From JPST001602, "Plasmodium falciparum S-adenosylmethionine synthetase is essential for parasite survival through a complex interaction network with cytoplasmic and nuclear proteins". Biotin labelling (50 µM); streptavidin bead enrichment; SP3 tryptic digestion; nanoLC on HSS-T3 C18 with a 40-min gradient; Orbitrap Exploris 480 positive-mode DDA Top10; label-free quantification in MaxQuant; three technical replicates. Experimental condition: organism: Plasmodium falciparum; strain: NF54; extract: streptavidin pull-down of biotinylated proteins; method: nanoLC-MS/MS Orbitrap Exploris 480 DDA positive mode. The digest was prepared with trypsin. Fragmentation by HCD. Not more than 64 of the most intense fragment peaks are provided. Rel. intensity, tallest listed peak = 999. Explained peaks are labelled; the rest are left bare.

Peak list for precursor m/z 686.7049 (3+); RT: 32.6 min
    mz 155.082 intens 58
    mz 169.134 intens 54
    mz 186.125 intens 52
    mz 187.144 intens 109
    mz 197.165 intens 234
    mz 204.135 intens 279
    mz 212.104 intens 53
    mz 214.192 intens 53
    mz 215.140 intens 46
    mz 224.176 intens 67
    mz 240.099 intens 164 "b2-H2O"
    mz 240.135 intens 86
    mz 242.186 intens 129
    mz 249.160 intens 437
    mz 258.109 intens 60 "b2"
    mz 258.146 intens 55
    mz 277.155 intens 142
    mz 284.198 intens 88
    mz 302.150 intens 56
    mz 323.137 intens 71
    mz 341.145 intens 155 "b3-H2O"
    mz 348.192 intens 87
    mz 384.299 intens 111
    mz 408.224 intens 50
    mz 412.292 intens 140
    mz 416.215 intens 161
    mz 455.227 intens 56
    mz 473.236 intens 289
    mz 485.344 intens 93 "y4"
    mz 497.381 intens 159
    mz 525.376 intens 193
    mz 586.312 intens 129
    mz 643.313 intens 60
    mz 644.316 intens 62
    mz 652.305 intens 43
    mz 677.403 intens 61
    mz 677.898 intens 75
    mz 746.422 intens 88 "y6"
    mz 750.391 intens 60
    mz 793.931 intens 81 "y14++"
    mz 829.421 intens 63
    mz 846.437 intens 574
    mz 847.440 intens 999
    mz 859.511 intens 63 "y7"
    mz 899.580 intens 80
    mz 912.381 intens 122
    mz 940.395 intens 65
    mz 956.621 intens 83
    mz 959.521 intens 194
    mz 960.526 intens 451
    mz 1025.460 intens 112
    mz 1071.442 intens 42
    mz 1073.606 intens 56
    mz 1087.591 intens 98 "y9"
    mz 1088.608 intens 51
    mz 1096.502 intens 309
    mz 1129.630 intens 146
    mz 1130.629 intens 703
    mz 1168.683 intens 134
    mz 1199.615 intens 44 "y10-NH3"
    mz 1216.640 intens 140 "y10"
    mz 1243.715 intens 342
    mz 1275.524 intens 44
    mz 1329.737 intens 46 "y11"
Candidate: EQTIGSLIENNIC[+57.0215]TPIKK
Probability: 0.90
Other possibilities: n/a
Formula: C88H152N24O30S | Precursor error: +4.9 ppm | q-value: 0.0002 | Precursor neutral mass: 2057.093 Da | Order not shown by the fragments: E1-Q2, T3-I4, G5-L7, C13-T14, P15-K18
Likely also present: KLGILPYLGPDGK (2+), giving y2 (204.135); b2 (242.186); b4 (412.292); y4 (416.215); y5 (473.236); b5 (525.376); y8 (846.437); y9 (959.521); y11 (1129.630)